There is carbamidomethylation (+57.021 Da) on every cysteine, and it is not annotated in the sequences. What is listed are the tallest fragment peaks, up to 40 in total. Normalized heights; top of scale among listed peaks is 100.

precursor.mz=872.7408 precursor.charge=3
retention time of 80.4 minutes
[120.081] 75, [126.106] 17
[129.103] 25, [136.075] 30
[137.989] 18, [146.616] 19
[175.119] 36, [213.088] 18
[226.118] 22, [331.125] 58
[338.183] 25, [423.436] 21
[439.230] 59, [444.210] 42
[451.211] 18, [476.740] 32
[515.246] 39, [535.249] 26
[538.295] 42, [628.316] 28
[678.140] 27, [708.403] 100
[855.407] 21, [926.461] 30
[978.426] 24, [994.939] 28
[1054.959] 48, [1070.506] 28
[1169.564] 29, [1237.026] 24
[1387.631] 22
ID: SDQIALPDFNAGAM[+15.9949]ENW[+31.9898]GLVTYR (moderate); else SDQIALP[+15.9949]DFNAGAMENW[+31.9898]GLVTYR (very low)
These differ only in where the modification sits.
Organism: Rattus norvegicus
Measured neutral mass: 2615.201 Da
Ions assigned (first sequence):
* 175.119 = y1
* 338.183 = y2
* 439.230 = y3
* 538.295 = y4
* 708.403 = y6
* 1169.564 = y9
* 1387.631 = y11
* 994.939 = y17^2
* 331.125 = b3
* 444.210 = b4
* 515.246 = b5
* 213.088 = int(PD)
* 120.081 = imm(F)
* 136.075 = imm(Y)

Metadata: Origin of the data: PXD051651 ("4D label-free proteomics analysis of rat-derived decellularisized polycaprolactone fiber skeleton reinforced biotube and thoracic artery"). Sample species: Rattus norvegicus. Experimental condition: material: decellularized polycaprolactone fiber reinforced biotube. The peptides come from proteins digested with trypsin. Measured on Orbitrap Fusion (HCD).